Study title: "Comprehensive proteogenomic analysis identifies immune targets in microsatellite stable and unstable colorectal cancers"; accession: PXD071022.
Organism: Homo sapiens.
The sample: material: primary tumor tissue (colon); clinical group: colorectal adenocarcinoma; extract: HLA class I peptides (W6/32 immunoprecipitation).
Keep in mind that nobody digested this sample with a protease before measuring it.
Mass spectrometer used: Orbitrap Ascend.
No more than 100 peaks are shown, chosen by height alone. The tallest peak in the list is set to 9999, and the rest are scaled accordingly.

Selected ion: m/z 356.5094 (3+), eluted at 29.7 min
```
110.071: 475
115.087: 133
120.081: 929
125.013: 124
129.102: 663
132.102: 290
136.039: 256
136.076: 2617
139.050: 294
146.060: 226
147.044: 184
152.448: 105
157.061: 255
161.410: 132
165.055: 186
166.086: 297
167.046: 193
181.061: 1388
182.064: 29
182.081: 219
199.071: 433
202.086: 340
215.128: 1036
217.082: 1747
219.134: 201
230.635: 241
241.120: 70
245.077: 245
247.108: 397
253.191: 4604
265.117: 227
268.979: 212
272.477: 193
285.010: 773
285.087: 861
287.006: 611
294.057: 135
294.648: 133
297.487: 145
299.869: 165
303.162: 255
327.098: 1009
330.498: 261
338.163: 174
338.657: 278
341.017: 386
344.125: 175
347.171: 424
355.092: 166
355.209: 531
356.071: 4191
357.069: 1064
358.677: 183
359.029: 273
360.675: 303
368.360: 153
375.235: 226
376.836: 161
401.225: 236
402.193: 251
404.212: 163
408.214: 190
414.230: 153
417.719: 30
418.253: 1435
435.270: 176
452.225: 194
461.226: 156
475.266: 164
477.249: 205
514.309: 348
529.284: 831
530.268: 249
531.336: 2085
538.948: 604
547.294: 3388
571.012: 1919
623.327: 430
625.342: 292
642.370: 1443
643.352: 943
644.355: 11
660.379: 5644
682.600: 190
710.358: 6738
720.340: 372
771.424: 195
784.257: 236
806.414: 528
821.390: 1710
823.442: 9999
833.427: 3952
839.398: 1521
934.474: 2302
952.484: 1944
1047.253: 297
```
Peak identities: y1 (132.10), y2 (219.13), y3 (375.24), y4 (531.34), y5 (660.38), y6 (823.44), y7 (952.48), b2 (245.08), y4-NH3 (514.31), y5-H2O (642.37), y5-NH3 (643.35), y6-NH3 (806.41), y7-H2O (934.47), a2 (217.08), int(ERRS) (529.28), immonium Y (136.08), y5-NH3 isotope (644.36)
Proposed peptides:
  DEYERRSL (99%)
Modified residues: none
Formula: C44H70N14O17
Protein's organism: Homo sapiens
Order not fixed by the main ion series: none